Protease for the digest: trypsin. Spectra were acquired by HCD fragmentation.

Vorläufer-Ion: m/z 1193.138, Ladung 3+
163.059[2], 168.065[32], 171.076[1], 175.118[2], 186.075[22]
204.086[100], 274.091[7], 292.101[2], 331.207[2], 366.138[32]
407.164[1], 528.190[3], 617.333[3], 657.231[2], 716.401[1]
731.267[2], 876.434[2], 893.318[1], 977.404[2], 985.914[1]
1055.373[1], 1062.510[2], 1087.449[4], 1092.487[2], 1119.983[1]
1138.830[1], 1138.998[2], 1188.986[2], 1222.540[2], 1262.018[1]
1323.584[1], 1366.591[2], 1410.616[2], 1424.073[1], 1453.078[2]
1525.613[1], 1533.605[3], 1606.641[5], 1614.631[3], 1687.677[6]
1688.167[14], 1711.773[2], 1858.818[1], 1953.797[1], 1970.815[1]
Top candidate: QC(+57.02)NGTATC(+57.02)WC(+57.02)VNTAGVR carrying about 1623 Da of N-glycan of unsettled composition [high]
Neutral mass: 3576.392 Da
Marked peaks: 204.09 = oxonium HexNAc, 168.07 = oxonium HexNAc-2H2O, 366.14 = oxonium HexHexNAc, 186.08 = oxonium HexNAc-H2O, 528.19 = oxonium Hex2HexNAc, 617.33 = y6, 876.43 = y8, 175.12 = y1, 331.21 = y3, 1222.54 = y10, 1062.51 = y9, 893.32 = b8, 1424.07 = Y5²⁺, 1262.02 = Y3²⁺, 716.40 = y7, 1323.58 = y11